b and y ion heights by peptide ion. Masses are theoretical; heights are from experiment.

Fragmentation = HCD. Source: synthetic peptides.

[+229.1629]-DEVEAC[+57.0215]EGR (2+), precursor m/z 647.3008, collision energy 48
1) 175.119; 62 [y1]
2) 232.140; 87 [y2]
3) 345.197; 67 [b1]
4) 361.183; 11 [y3]
5) 474.240; 100 [b2]
6) 521.214; 6 [y4]
7) 573.308; 51 [b3]
8) 592.251; 29 [y5]
9) 702.351; 69 [b4]
10) 721.293; 6 [y6]
11) 773.388; 19 [b5]
12) 820.362; 9 [y7]
13) 933.419; 4 [b6]
14) 949.404; 11 [y8]

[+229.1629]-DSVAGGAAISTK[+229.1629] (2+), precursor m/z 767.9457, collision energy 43
1) 345.197; 81 [b1]
2) 376.276; 49 [y1]
3) 432.229; 100 [b2]
4) 477.323; 31 [y2]
5) 531.298; 60 [b3]
6) 564.355; 62 [y3]
7) 602.335; 36 [b4]
8) 659.356; 23 [b5]
9) 677.440; 19 [y4]
10) 716.378; 42 [b6]
11) 748.477; 15 [y5]
12) 787.415; 60 [b7]
13) 819.514; 3 [y6]
14) 858.452; 50 [b8]
15) 876.535; 8 [y7]
16) 933.557; 18 [y8]
17) 971.536; 16 [b9]
18) 1004.594; 14 [y9]
19) 1058.568; 5 [b10]
20) 1103.662; 2 [y10]
21) 1190.694; 4 [y11]

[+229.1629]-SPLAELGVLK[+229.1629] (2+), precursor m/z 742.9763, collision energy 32
1) 317.202; 100 [b1]
2) 376.276; 50 [y1]
3) 489.360; 42 [y2]
4) 527.339; 19 [b3]
5) 584.879; 16 [y9++]
6) 588.428; 13 [y3]
7) 598.376; 23 [b4]
8) 645.450; 56 [y4]
9) 727.419; 42 [b5]
10) 758.534; 38 [y5]
11) 840.503; 27 [b6]
12) 887.576; 25 [y6]
13) 897.524; 20 [b7]
14) 958.613; 25 [y7]
15) 996.593; 28 [b8]
16) 1071.698; 6 [y8]
17) 1109.677; 22 [b9]
18) 1168.750; 89 [y9]

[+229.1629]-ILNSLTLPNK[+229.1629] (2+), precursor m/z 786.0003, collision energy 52
1) 343.254; 100 [b1]
2) 376.276; 29 [y1]
3) 456.338; 41 [b2]
4) 490.319; 13 [y2]
5) 570.381; 46 [b3]
6) 587.371; 30 [y3]
7) 657.413; 33 [b4]
8) 700.456; 3 [y4]
9) 770.497; 9 [b5]
10) 871.545; 3 [b6]

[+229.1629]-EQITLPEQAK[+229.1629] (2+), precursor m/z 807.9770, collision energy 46
1) 359.213; 81 [b1]
2) 376.276; 16 [y1]
3) 447.313; 14 [y2]
4) 487.271; 100 [b2]
5) 575.371; 9 [y3]
6) 600.355; 32 [b3]
7) 701.403; 27 [b4]
8) 704.414; 4 [y4]
9) 801.467; 16 [y5]
10) 814.487; 4 [b5]
11) 914.551; 1 [y6]
12) 1015.599; 1 [y7]

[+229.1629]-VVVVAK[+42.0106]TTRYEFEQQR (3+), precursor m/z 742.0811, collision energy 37
1) 175.119; 100 [y1]
2) 303.178; 13 [y2]
3) 329.239; 68 [b1]
4) 428.307; 58 [b2]
5) 431.236; 44 [y3]
6) 527.375; 64 [b3]
7) 560.279; 10 [y4]
8) 613.395; 27 [b9++]
9) 626.444; 61 [b4]
10) 697.481; 49 [b5]
11) 707.347; 42 [y5]
12) 759.448; 45 [b11++]
13) 799.900; 11 [y12++]
14) 832.982; 29 [b12++]
15) 836.390; 27 [y6]
16) 849.434; 23 [y13++]
17) 867.586; 19 [b6]
18) 897.504; 53 [b13++]
19) 898.968; 40 [y14++]
20) 948.502; 77 [y15++]
21) 961.533; 21 [b14++]
22) 999.453; 38 [y7]
23) 1025.562; 27 [b15++]